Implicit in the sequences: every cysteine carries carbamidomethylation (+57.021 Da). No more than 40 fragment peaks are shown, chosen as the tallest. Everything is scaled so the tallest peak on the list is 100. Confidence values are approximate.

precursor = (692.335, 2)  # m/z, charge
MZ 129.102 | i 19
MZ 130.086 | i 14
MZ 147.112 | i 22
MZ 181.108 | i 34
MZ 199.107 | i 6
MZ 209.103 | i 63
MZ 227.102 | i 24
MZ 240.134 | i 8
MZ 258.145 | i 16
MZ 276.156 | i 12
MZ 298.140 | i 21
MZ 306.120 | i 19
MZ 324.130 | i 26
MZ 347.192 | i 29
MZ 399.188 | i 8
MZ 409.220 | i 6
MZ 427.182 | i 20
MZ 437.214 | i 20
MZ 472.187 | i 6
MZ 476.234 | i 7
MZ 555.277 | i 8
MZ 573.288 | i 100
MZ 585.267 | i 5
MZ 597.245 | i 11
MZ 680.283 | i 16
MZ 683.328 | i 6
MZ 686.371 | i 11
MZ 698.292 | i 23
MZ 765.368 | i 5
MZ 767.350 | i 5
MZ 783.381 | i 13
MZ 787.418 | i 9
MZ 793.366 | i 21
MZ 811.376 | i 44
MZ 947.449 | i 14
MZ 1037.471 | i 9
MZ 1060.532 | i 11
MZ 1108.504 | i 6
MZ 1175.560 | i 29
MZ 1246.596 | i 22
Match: HADLCTLPEAEK
Match confidence: 0.99
Formula: C58H94N16O21S; Matched intensity: 95%; Bond coverage: 11 of 11; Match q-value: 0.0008; Observed mass: 1382.655 Da; Order not fixed by the main ion series: none
Fragment ions: y1-H2O (129.102) | y1-NH3 (130.086) | y1 (147.112) | a2 (181.108) | internal PE-CO (199.107) | b2 (209.103) | internal PE (227.102) | y2-H2O (258.145) | y2 (276.156) | internal PEA (298.140) | b3-H2O (306.120) | b3 (324.130) | y3 (347.192) | a4 (409.220) | internal PEAE (427.182) | b4 (437.214) | y4 (476.234) | y5-H2O (555.277) | y5 (573.288) | b5 (597.245) | b6-H2O (680.283) | precursor-H2O++ (683.328) | y6 (686.371) | b6 (698.292) | a7 (783.381) | y7 (787.418) | b7-H2O (793.366) | b7 (811.376) | y8 (947.449) | b9 (1037.471) | y9 (1060.532) | b10 (1108.504) | y10 (1175.560) | y11 (1246.596)

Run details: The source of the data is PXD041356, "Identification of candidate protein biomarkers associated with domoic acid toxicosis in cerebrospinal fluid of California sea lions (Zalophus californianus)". Species: Zalophus californianus. Sample conditions: material: cerebrospinal fluid; setting: stranded animals in rehabilitation, collected post-mortem. Cleaved with trypsin. Acquisition was done on Orbitrap Fusion Lumos.